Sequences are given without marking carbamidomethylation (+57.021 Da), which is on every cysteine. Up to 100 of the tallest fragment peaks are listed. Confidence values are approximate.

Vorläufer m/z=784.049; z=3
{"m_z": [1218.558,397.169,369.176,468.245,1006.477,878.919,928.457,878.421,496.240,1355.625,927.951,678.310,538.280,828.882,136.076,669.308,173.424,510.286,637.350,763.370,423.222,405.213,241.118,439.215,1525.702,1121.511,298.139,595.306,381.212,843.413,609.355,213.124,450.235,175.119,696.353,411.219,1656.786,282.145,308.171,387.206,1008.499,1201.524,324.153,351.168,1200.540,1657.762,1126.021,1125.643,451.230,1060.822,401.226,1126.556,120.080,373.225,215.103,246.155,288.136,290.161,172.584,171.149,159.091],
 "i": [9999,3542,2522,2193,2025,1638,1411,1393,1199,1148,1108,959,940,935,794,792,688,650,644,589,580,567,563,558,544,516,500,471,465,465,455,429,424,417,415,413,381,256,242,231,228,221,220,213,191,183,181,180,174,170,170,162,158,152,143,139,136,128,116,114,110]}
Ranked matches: {"VDN[-17.0265]LAVVMGLHPDYFTSFWR": "medium"}
Ion assignments: y1+ 175.119, y5+ 696.353, y6+ 843.413, y7+ 1006.477, y8+ 1121.511, y9+ 1218.558, y10+ 1355.625, y10++ 678.310, y12+ 1525.702, y12++ 763.370, y13+ 1656.786, y13++ 828.882, y15++ 927.951, y19++ 1126.021, b2+ 215.103, b5+ 496.240, b6+ 595.306, b16++ 878.421, y9-H2O+ 1200.540, y9-NH3+ 1201.524, y10-H2O++ 669.308, a5+ 468.245, int N[-17.0265]LA 282.145, int VMG 288.136, int GLH 308.171, int N[-17.0265]LAV 381.212, int VVMG 387.206, int DN[-17.0265]LA 397.169, int MGLH 439.215, imm F 120.080, imm Y 136.076, imm W 159.091, b16++ iso1 878.919, y15++ iso1 928.457

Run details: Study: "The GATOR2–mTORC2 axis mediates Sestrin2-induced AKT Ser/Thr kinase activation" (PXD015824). The sample under study is from Homo sapiens. Experimental condition: strain: HepG2; material: cell lysate; extract: anti-Flag pull-down; time: 24 h after adenovirus. The digest was prepared with trypsin. Measured on Orbitrap Fusion (HCD).